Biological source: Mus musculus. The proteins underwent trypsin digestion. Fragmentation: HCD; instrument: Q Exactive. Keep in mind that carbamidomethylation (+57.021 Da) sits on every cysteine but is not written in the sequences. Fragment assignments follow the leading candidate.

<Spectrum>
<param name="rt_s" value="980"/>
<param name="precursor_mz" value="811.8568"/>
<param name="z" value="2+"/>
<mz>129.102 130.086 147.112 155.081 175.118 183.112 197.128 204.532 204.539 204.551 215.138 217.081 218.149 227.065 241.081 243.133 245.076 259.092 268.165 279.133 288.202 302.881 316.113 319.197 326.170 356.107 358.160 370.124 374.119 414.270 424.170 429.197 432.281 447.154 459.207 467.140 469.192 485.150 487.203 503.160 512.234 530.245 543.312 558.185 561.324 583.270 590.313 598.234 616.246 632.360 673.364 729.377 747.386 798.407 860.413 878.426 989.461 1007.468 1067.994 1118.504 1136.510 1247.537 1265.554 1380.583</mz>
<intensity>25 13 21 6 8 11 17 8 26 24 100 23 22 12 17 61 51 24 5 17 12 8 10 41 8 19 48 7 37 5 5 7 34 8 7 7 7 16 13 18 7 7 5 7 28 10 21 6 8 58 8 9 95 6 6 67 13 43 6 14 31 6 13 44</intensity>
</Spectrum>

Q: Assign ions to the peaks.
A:
ion	m/z
y1-H2O+	129.102
y1-NH3+	130.086
y1+	147.112
a2+	215.138
internal ED-CO	217.081
y2+	218.149
internal ED-H2O	227.065
internal EE-H2O	241.081
b2+	243.133
internal ED	245.076
internal EE	259.092
internal N[Deamidated]AE	316.113
y3+	319.197
internal EDE-H2O	356.107
b3+	358.160
internal EDE	374.119
y4-H2O+	414.270
internal N[Deamidated]AEL	429.197
y4+	432.281
internal EMN[Deamidated]A	447.154
a4+	459.207
b4-H2O+	469.192
b4+	487.203
internal EDEE	503.160
y5-H2O+	543.312
y5+	561.324
b5-H2O+	598.234
b5+	616.246
y6+	632.360
y7-H2O+	729.377
y7+	747.386
y8-H2O+	860.413
y8+	878.426
y9-H2O+	989.461
y9+	1007.468
y10-H2O+	1118.504
y10+	1136.510
y11-H2O+	1247.537
y11+	1265.554
y12+	1380.583

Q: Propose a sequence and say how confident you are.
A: LEDEEEMN[Deamidated]AELTAK
Assignment confidence: 99%
Alternative assignments: n/a